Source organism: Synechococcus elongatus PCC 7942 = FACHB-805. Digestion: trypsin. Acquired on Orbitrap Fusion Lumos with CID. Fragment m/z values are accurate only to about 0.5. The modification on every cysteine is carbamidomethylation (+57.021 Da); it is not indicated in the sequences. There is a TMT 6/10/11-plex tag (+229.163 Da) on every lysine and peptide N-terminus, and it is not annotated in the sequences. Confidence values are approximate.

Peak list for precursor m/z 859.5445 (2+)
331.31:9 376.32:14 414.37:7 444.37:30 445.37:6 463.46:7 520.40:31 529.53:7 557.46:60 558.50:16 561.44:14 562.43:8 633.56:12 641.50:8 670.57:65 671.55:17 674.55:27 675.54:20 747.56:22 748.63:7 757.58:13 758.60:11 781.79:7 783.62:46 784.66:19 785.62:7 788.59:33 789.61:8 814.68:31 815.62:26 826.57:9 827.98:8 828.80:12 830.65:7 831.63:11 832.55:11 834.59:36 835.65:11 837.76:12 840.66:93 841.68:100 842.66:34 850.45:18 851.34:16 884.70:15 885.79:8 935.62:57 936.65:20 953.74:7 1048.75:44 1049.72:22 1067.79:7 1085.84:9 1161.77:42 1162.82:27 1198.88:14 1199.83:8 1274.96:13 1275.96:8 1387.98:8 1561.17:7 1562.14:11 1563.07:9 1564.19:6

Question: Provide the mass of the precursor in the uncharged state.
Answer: Take the m/z, subtract 1.00728, multiply what remains by 2, and you get 1717.074 Da.

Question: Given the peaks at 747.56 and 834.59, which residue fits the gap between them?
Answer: A difference of 87.03 is observed; it matches serine (S), residue mass 87.03.

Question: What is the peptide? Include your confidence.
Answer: TLIILTSNIGSK (99%)

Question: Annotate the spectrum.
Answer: 670.57 b4, 557.46 b3, 935.62 y7, 783.62 b5, 1048.75 y8, 1161.77 y9, 834.59 y6, 520.40 y3, 444.37 b2, 1162.82 y9 13C, 747.56 y5, 1049.72 y8 13C, 936.65 y7 13C, 784.66 b5 13C, 850.45 precursor-H2O^2+, 671.55 b4 13C, 558.50 b3 13C, 884.70 b6, 1198.88 b9, 376.32 y1, 1274.96 y10, 633.56 y4, 835.65 y6 13C, 1085.84 b8, 331.31 b1, 1275.96 y10 13C, 885.79 b6 13C, 1387.98 y11, 1199.83 b9 13C, 529.53 a3, 953.74 b7-H2O, 1067.79 b8-H2O, 463.46 y2, 748.63 y5 13C

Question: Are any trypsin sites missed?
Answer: No.

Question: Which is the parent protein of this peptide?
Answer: ATPase (Synpcc7942_0260, Q31RM7), residues 654 to 665; it is shared, with other genes numbering 1.

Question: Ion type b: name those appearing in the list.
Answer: b1, b2, b3, b4, b5, b6, b8 and b9.